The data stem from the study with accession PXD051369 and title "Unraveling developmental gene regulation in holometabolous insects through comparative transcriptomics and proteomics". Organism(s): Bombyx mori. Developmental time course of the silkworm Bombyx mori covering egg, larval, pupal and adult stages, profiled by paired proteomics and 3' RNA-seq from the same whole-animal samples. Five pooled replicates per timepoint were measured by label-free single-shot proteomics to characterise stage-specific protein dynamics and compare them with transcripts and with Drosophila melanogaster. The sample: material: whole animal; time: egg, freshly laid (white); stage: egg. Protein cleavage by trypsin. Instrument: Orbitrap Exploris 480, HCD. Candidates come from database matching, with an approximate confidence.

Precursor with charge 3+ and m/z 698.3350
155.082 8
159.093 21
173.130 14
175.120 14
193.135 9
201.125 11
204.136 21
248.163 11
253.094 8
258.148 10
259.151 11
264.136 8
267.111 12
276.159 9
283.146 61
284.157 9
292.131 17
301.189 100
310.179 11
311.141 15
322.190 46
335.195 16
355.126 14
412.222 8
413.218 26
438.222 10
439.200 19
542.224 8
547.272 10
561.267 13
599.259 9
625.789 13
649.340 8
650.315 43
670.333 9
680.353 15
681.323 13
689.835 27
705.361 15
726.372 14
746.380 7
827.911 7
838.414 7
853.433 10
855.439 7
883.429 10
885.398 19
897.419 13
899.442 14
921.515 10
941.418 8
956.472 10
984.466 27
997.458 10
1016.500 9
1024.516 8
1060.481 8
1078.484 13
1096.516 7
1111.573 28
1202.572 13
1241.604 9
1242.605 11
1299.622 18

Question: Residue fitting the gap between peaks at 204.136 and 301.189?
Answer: The gap amounts to 97.053; the matching residue is proline (P) at residue mass 97.053.

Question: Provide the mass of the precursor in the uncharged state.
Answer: 2091.983 Da [(m/z − 1.00728) × 3].

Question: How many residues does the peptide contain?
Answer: The peptide has 18 residues.

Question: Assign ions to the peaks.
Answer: 204.136 (y2), 301.189 (y3), 705.361 (y7), 899.442 (y9), 1241.604 (y12), 689.835 (y13++), 746.380 (y14++), 827.911 (y15++), 311.141 (b2), 439.200 (b3), 412.222 (y4-H2O), 681.323 (y13-NH3++), 883.429 (y16-NH3++), 283.146 (a2), 1242.605 (y12 isotope)

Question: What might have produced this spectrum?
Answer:
- FYQYIHDQVGHGAFEPGK	99%

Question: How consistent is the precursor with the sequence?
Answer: The deviation from the calculated m/z of 698.3340 is +1.4 ppm.

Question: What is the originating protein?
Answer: Egg-specific protein (693022, Q17219), residues 377 to 394.

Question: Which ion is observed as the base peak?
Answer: Ion: y3. m/z: 301.189. Corresponds to the last 3 residues (PGK), charge 1+.